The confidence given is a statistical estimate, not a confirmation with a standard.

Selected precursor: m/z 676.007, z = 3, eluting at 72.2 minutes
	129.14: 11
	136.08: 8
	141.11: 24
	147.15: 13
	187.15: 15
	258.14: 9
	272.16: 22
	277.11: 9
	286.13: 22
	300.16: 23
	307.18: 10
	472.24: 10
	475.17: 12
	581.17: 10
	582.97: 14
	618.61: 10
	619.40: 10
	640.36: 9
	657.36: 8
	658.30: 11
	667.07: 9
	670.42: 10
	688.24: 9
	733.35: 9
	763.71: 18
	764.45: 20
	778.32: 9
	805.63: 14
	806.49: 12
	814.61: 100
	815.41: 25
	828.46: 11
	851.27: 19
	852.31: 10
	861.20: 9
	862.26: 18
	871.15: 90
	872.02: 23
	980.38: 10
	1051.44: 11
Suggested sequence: GDILTGRPFYKDINEC[Carbamidomethyl]K
Estimated confidence: fairly high, 90%
PTMs: carbamidomethylation on C16
Molecular formula: C89H140N24O28S
Calculated monoisotopic mass: 2024.9990 Da
Matched intensity: 46%
Cleavages seen: 6 of 16
Protein: Fibrillin-2 (Fbn2, Q61555)
Protein positions: 1055-1071
Precursor neutral mass: 2024.999 Da
What each peak is:
	129.14: 11 = y1-H2O
	136.08: 8 = imm(Y)
	141.11: 24 = n/a
	147.15: 13 = y1
	187.15: 15 = n/a
	258.14: 9 = a3
	272.16: 22 = n/a
	277.11: 9 = n/a
	286.13: 22 = b3
	300.16: 23 = n/a
	307.18: 10 = y2
	472.24: 10 = a5
	475.17: 12 = n/a
	581.17: 10 = y14 3+
	582.97: 14 = n/a
	618.61: 10 = n/a
	619.40: 10 = n/a
	640.36: 9 = n/a
	657.36: 8 = y10 2+ or y16 3+
	658.30: 11 = n/a
	667.07: 9 = n/a
	670.42: 10 = n/a
	688.24: 9 = n/a
	733.35: 9 = n/a
	763.71: 18 = y12 2+
	764.45: 20 = n/a
	778.32: 9 = y6
	805.63: 14 = n/a
	806.49: 12 = n/a
	814.61: 100 = y13 2+
	815.41: 25 = n/a
	828.46: 11 = n/a
	851.27: 19 = n/a
	852.31: 10 = n/a
	861.20: 9 = n/a
	862.26: 18 = n/a
	871.15: 90 = y14 2+
	872.02: 23 = n/a
	980.38: 10 = n/a
	1051.44: 11 = n/a

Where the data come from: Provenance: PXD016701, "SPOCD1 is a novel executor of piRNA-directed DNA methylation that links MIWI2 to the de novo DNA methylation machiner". Sample source (organism): Mus musculus. The study asks how the piRNA-guided protein MIWI2 directs de novo DNA methylation of young transposable elements in male foetal germ cells. Anti-HA affinity purifications from foetal testes of mice carrying HA-tagged SPOCD1 were compared with the same purification from wild-type testes to find SPOCD1-associated proteins, with lysates treated with benzonase. Proteolysis: trypsin. Peptides were fragmented with HCD and the spectra were recorded on Orbitrap Fusion Lumos. MS2 resolution: low (0.5 m/z tolerance).